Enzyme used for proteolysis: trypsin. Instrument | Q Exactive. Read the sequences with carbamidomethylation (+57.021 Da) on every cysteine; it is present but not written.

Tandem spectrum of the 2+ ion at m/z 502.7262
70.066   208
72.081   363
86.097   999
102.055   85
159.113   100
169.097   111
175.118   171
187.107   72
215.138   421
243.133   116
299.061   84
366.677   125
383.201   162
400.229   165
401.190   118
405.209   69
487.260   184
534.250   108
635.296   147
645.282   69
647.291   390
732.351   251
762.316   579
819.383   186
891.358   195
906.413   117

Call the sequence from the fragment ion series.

The precursor sits at m/z 502.7262 with charge 2+, so the neutral mass is 1003.438 Da.

The y ladder begins at 19.018 (water plus a proton) and is read from the C-terminus:
y1 175.118: +156.100 = R
y3 400.229: +225.111 = a mass that would fit P + Q
y4 487.260: +87.031 = S
y5 647.291: +160.031 = C(+57.02)
y6 762.316: +115.025 = D
y7 891.358: +129.042 = E
Gap from the last y ion to MH+: 113.09 = L/I

The steps fix LEDCS[gap 225.111]R, where a mass stands for residues that they leave open. I and L are not distinguished.

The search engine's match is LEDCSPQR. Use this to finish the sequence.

PQ accounts for the 225.111 gap (calc. 225.111).
Peptide mass: 1003.439 Da (calculated).

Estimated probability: 0.99
Peak assignments:
175.12	y1 +R
400.23	y3 +PQ
487.26	y4 +S
647.29	y5 +C
762.32	y6 +D
891.36	y7 +E
243.13	b2 +LE
383.20	y3-NH3
215.14	a2
70.07	Imm-P
86.10	Imm-L/I
102.06	Imm-E